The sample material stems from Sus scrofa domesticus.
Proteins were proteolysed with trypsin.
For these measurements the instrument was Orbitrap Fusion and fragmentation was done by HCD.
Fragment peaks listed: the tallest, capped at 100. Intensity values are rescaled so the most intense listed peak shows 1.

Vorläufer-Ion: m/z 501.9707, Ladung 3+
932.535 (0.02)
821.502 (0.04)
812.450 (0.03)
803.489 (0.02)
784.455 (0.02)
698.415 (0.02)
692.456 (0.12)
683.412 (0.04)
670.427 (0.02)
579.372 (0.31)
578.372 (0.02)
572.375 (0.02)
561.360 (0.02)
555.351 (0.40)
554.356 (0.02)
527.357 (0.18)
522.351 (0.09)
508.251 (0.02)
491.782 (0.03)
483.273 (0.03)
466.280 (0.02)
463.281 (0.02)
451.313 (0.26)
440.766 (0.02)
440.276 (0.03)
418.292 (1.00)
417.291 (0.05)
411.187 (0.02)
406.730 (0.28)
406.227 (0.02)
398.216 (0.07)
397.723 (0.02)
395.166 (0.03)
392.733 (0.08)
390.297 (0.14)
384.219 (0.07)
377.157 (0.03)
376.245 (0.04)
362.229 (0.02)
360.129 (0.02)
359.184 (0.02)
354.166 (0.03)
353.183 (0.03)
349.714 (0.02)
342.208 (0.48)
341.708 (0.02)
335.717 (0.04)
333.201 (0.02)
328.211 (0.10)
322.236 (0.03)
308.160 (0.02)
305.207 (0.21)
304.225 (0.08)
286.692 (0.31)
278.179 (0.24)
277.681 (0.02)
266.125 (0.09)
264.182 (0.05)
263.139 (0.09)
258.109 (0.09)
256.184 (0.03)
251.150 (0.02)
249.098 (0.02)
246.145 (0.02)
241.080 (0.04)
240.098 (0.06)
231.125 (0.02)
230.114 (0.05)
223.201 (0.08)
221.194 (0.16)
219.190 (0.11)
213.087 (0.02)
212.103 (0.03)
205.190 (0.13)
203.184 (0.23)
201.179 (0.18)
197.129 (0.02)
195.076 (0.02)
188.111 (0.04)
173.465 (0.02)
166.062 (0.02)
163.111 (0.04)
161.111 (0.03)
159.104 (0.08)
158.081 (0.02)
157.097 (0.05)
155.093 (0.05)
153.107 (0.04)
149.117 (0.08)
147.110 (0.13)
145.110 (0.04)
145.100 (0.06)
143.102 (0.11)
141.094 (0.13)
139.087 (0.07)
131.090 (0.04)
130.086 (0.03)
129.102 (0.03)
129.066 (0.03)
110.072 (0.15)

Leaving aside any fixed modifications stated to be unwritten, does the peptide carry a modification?
Yes. Modification(s): an iTRAQ 8-plex tag on the N-terminus and an iTRAQ 8-plex tag on K8.

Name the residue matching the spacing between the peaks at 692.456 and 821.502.
The spacing comes out at 129.046. That corresponds to glutamate (E), residue mass 129.043.

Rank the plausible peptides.
- (itraq8)-LHQELGAK(itraq8) (99%)

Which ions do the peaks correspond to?
H immonium 110.072
GA internal 129.066
QE-CO internal 230.114
QE-H2O internal 240.098
QE internal 258.109
HQ internal 266.125
b2++ 278.179
b3-H2O++ 333.201
b3++ 342.208
HQE-H2O internal 377.157
a1 390.297
HQE internal 395.166
b4-H2O++ 397.723
b4-NH3++ 398.216
b4++ 406.730
b1 418.292
y1 451.313
y6-H2O++ 466.280
b6-NH3++ 483.273
b6++ 491.782
HQEL internal 508.251
y2 522.351
a2 527.357
b2 555.351
y3-H2O 561.360
y3 579.372
b3 683.412
y4 692.456
a4 784.455
y5-H2O 803.489
b4 812.450
y5 821.502
y6-NH3 932.535